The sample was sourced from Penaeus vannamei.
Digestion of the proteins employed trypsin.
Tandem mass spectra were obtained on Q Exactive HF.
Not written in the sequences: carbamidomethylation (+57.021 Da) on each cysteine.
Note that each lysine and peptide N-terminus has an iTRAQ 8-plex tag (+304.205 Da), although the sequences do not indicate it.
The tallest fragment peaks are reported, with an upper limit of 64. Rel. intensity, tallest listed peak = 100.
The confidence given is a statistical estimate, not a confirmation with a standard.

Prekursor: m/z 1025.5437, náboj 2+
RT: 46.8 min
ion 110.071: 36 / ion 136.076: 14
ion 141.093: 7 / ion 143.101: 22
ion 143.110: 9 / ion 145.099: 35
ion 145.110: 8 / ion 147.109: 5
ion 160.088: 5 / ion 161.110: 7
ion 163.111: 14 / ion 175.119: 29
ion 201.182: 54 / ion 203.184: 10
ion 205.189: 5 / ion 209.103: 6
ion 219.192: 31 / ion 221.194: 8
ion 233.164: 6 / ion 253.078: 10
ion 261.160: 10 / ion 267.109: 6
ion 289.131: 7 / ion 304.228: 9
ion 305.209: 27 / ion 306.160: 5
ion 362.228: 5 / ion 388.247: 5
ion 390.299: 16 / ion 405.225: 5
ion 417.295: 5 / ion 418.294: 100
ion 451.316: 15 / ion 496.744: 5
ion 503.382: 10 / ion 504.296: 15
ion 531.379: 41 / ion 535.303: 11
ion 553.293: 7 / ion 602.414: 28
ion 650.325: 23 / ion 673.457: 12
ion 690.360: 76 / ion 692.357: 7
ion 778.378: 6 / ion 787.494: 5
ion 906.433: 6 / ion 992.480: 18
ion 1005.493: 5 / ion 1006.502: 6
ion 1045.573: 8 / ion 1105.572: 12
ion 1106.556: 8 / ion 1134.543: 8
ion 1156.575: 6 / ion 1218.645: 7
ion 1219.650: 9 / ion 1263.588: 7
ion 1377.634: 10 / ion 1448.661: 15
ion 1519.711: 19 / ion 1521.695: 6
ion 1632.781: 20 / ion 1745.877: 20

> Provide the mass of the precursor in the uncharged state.
(m/z − 1.00728) × 2 = 2049.073 Da.

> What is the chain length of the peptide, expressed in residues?
Its length is 16 residues.

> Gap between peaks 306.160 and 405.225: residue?
Subtraction gives 99.065, which matches the residue mass of valine (V) (99.068).

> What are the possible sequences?
  LLAANEEVTDGEVVMR [confident, 99%]

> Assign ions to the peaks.
| m/z | ion |
|---|---|
| 175.119 | y1 |
| 289.131 | y2-NH3 |
| 306.160 | y2 |
| 390.299 | a1 |
| 405.225 | y3 |
| 418.294 | b1 |
| 503.382 | a2 |
| 504.296 | y4 |
| 531.379 | b2 |
| 602.414 | b3 |
| 673.457 | b4 |
| 690.360 | y6 |
| 787.494 | b5 |
| 906.433 | y8 |
| 1005.493 | y9 |
| 1006.502 | y9 isotope |
| 1045.573 | b7 |
| 1134.543 | y10 |
| 1263.588 | y11 |
| 1377.634 | y12 |
| 1448.661 | y13 |
| 1519.711 | y14 |
| 1632.781 | y15 |

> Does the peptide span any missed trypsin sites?
None present.